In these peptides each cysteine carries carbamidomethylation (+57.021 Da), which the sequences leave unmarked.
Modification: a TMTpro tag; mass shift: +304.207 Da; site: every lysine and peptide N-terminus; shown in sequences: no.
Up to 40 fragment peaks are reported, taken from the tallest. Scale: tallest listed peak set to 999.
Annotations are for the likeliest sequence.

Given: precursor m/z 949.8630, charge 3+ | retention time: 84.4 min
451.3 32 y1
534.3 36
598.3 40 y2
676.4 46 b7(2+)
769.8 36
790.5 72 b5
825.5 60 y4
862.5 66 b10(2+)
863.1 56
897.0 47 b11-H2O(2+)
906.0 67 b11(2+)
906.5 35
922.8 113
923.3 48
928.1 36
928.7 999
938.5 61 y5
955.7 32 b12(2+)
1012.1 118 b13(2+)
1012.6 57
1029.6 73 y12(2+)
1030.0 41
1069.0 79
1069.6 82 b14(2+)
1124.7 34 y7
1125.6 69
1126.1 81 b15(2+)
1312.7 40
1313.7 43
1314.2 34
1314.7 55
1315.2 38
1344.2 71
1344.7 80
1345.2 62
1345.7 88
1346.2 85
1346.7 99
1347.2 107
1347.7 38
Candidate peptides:
  ALEGDKEWGESVLNLM[Oxidation]K: 0.99
Molecular formula: C108[13C]21H210N24[15N]6O38S | Calculated mass: 2846.5670 Da | Intensity explained: 27% | Backbone bonds with an ion: 9 of 16 | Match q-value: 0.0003 | Taxon: Streptomyces formicae

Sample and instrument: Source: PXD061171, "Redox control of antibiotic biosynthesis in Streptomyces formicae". Origin (species): Streptomyces formicae. Experimental condition: material: whole-cell biomass; medium: SFM agar; time: 5 days growth. The peptides come from proteins digested with trypsin. Setup: Orbitrap Eclipse, CID. Expect fragment mass errors of up to 0.5 m/z.